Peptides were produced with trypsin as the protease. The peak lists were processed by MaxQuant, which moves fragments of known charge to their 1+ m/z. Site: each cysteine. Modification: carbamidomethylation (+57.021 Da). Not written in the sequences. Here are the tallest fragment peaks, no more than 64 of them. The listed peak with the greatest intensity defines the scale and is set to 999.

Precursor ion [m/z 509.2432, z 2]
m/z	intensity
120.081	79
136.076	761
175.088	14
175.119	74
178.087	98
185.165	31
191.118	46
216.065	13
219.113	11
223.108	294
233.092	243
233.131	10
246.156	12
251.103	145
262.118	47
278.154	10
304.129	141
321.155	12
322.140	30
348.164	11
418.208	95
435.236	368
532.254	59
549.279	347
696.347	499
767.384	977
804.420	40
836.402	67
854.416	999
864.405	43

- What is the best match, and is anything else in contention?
  1. YSAFNPYR | high

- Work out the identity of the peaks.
  y1: 175.119
y3: 435.236
y4: 549.279
y5: 696.347
y6: 767.384
y7: 854.416
b2: 251.103
b3: 322.140
y2-NH3: 321.155
y3-NH3: 418.208
y4-NH3: 532.254
y7-H2O: 836.402
b2-H2O: 233.092
b3-H2O: 304.129
a2: 223.108
int(AF-CO): 191.118
int(AF): 219.113
int(FN): 262.118
imm(F): 120.081
imm(Y): 136.076

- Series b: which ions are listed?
  b2 and b3.

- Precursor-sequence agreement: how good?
  Theoretical m/z = 509.2431, thus error = +0.3 ppm.